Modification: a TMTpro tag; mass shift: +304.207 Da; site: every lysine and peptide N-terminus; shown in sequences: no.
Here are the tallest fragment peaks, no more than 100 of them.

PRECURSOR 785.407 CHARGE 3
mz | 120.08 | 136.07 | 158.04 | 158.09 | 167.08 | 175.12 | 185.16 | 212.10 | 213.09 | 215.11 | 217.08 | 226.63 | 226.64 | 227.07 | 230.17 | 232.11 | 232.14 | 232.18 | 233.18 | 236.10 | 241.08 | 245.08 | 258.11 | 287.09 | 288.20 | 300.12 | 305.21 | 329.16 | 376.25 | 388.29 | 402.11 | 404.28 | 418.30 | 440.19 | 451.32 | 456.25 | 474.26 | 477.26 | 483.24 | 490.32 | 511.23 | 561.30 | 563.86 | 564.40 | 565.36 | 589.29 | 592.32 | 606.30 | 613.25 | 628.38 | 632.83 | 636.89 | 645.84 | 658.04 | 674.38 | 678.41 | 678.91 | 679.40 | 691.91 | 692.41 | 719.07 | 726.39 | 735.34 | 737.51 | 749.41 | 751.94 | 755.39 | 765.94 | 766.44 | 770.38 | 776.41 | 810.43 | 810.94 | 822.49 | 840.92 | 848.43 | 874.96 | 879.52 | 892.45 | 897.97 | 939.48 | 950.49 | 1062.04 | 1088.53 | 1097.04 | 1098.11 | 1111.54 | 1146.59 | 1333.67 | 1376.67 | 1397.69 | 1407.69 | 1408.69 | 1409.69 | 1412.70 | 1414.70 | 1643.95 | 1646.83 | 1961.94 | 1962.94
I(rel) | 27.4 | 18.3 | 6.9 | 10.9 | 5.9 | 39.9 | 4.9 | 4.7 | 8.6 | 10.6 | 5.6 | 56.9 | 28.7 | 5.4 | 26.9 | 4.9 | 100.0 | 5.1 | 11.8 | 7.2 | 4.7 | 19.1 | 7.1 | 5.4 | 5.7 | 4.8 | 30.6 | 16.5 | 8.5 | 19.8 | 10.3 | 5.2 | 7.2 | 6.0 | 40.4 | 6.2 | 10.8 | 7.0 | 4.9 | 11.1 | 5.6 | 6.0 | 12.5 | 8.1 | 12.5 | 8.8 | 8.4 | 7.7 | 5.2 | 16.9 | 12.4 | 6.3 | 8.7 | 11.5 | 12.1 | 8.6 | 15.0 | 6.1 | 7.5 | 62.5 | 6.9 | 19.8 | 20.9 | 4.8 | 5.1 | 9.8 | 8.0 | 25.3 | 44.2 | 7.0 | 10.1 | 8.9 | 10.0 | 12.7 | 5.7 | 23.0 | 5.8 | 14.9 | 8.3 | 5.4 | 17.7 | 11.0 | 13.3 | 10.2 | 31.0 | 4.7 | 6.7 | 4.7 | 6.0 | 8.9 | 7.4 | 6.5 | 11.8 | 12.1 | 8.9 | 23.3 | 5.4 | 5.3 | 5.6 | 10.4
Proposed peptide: GDEEIIETGRFEILTDGR (0.99)
Mods: only the fixed ones
Elemental formula: C95[13C]7H165N25[15N]2O36
Calculated monoisotopic mass: 2353.2086 Da
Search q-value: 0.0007
Species: Mus musculus
Observed mass: 2353.199 Da
Residues whose order the peaks leave open: G1-D2, I6-E7, T8-R10, F11-E12, L14-D16
Identified fragments: 120.08 [F immonium]; 158.09 [y1-NH3]; 175.12 [y1]; 215.11 [y2-NH3]; 232.14 [y2]; 305.21 [intact tag]; 477.26 [b2]; 561.30 [y5]; 606.30 [b3]; 632.83 [y11++]; 674.38 [y6]; 735.34 [b4]; 810.43 [y14++]; 810.94 [y14++ M+1]; 840.92 [b12++]; 848.43 [b5]; 874.96 [y15++]; 939.48 [y16++]; 950.49 [y8]; 1062.04 [b16++]; 1146.59 [y10-NH3]; 1376.67 [y12-NH3]

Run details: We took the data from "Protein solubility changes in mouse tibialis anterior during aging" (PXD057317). Species sampled: Mus musculus. Tissue fractions run on short SDS gels, in-gel trypsin digestion, 18-plex TMT labelling, pooled, basic pH reverse-phase HPLC fractionation, nano C18 LC-MS/MS (90 min) on Orbitrap Exploris 480, data-dependent HCD. Sample details: material: tibialis anterior muscle; fraction: 42. Digestion of the proteins employed trypsin. Acquisition details: instrument Orbitrap Exploris 480, fragmentation HCD.